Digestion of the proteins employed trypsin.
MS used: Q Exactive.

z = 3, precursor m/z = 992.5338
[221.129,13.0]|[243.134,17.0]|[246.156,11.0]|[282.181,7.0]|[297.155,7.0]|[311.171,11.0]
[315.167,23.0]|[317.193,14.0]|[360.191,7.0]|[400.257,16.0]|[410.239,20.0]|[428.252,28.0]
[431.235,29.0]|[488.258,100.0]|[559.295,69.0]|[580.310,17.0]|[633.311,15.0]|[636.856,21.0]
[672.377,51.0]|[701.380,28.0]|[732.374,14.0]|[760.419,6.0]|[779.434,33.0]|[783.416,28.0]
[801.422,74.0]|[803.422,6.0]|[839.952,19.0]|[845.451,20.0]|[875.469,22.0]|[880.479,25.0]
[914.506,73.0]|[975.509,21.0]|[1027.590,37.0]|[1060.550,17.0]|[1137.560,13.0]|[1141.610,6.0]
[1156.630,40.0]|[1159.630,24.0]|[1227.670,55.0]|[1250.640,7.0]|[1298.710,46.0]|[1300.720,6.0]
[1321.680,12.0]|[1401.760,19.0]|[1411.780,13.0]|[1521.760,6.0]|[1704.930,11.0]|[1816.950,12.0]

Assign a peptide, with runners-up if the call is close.
ISVGAPVYMAAVIEYLAAEILELAGNAAR, probability 99%

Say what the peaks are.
[(246.16, "y(2)"), (317.19, "y(3)"), (431.24, "y(4)"), (488.26, "y(5)"), (559.30, "y(6)"), (672.38, "y(7)"), (801.42, "y(8)"), (914.51, "y(9)"), (1027.59, "y(10)"), (1156.63, "y(11)"), (1227.67, "y(12)"), (1298.71, "y(13)"), (1411.78, "y(14)"), (428.25, "b(5)"), (1060.55, "b(11)"), (1159.63, "b(12)"), (1401.76, "b(14)"), (783.42, "y(8)-H2O"), (282.18, "b(3)-H2O"), (410.24, "b(5)-H2O"), (1141.61, "b(12)-H2O"), (400.26, "a(5)"), (243.13, "internal IE"), (315.17, "internal SVGA"), (360.19, "internal PVY"), (633.31, "internal PVYMAA")]